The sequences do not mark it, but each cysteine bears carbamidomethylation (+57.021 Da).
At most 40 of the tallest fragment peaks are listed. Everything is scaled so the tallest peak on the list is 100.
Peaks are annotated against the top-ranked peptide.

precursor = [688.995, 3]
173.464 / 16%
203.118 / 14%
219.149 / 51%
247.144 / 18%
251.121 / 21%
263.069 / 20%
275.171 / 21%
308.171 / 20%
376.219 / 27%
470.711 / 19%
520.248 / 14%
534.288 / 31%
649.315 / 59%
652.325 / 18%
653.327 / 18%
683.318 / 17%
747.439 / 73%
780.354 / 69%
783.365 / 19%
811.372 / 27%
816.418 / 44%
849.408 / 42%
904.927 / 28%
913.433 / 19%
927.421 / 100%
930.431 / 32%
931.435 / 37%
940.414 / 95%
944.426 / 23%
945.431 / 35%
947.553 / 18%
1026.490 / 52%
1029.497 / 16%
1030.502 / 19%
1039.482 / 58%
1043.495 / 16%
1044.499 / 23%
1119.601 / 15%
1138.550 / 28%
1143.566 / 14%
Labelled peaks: 203.118 [b4^2] | 219.149 [internal VF-CO] | 247.144 [internal VF] | 275.171 [y3] | 308.171 [b3] | 376.219 [y4] | 470.711 [b8^2] | 520.248 [b5] | 534.288 [y6] | 649.315 [y7] | 683.318 [b6] | 780.354 [y8] | 811.372 [b7] | 927.421 [y9] | 940.414 [b8] | 1026.490 [y10] | 1039.482 [b9] | 1138.550 [b10]
Peptide candidates: {"GIHPDYQEVVFMDSATGAK": 0.99}
PTMs: none | Monoisotopic mass: 2063.9622 Da | Matched intensity: 56% | Bonds covered: 13 of 18 | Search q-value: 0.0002 | Precursor neutral mass: 2063.963 Da

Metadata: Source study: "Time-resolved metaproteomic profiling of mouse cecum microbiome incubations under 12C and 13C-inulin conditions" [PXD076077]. For digestion, trypsin was used. Spectra were recorded on Orbitrap Fusion using HCD fragmentation.